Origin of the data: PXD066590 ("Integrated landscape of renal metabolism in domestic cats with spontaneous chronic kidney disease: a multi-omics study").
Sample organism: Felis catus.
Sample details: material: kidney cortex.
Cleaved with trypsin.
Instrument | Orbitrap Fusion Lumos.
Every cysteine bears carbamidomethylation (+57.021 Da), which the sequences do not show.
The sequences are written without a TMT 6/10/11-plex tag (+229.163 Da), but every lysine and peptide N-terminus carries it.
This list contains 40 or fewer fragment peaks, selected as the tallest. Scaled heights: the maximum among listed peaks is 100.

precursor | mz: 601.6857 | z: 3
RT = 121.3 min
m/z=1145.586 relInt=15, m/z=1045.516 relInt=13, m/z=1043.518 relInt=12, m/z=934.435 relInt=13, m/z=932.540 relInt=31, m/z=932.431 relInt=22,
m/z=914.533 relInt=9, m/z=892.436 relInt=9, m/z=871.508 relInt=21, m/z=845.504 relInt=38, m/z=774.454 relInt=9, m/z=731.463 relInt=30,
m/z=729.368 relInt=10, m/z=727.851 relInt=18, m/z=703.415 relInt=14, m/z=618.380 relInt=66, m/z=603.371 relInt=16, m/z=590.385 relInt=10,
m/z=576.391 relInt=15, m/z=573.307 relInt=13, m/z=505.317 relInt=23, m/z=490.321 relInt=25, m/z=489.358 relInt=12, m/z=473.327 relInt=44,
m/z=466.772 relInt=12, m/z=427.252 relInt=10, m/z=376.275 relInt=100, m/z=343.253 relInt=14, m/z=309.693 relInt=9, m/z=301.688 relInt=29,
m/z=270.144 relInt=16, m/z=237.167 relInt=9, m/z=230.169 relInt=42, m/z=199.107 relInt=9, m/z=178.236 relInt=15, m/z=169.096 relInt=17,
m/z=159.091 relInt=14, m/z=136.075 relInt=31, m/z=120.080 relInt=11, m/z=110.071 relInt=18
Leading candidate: LFQLNSPATPEK
Match confidence: confident, 99%
Modifications: only the fixed ones
Theoretical neutral mass: 1802.0344 Da
Precursor mass error: +0.5 ppm
Explained intensity: 62%
From protein: Xanthine dehydrogenase/oxidase (XDH, Q9MYW6)
Protein positions: 1292-1303
Protein's organism: Felis catus
Observed mass: 1802.035 Da
Residues whose order the peaks leave open: none
Annotated peaks: [(120.080, "immonium F"), (169.096, "internal PA"), (199.107, "internal TP"), (230.169, "intact tag"), (270.144, "internal PAT"), (301.688, "y(3)++"), (343.253, "b(1)"), (376.275, "y(1)"), (427.252, "y(6)-H2O++"), (490.321, "b(2)"), (505.317, "y(2)"), (590.385, "a(3)"), (618.380, "b(3)"), (703.415, "y(4)"), (731.463, "b(4)"), (774.454, "y(5)"), (845.504, "b(5)"), (871.508, "y(6)"), (914.533, "b(6)-H2O"), (932.540, "b(6)")]